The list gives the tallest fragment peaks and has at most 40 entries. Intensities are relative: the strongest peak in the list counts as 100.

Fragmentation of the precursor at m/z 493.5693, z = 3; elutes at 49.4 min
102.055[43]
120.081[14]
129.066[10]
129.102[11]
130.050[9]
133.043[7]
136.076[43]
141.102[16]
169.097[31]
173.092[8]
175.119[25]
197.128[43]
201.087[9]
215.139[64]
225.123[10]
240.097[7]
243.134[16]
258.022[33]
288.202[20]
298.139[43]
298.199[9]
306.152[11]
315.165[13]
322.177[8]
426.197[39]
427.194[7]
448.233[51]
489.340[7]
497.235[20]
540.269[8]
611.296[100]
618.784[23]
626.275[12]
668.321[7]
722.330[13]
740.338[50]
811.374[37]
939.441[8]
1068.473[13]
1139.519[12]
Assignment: ELPAEQAEYC[Carbamidomethyl]IR (99%)
Elemental formula: C63H99N17O22S
Precursor mass error: -0.7 ppm
Cleavages seen: 10 of 11
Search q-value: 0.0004
Organism: Mus musculus
Observed mass: 1477.686 Da
Order not shown by the fragments: E1-L2
Ion assignments:
102.055 a1
133.043 immonium C(cam)
136.076 immonium Y
141.102 int(PA-CO)
169.097 int(PA)
173.092 int(AE-CO)
175.119 y1
201.087 int(AE)
215.139 a2
225.123 b2-H2O
243.134 b2
288.202 y2
298.139 int(PAE)
306.152 y4++
322.177 b3-H2O
426.197 int(PAEQ)
448.233 y3
497.235 int(PAEQA)
540.269 b5
611.296 y4
618.784 y10++
626.275 int(PAEQAE)
668.321 b6
722.330 b7-NH3
740.338 y5
811.374 y6
939.441 y7
1068.473 y8
1139.519 y9

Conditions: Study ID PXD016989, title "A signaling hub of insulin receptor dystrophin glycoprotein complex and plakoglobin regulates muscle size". The sample is from Mus musculus. Sample conditions: extract: anion exchange (Resource Q) protein complex fraction, SDS-PAGE lane in-gel digest. Peptides were produced with trypsin as the protease. Instrument: Q Exactive (fragmentation by HCD).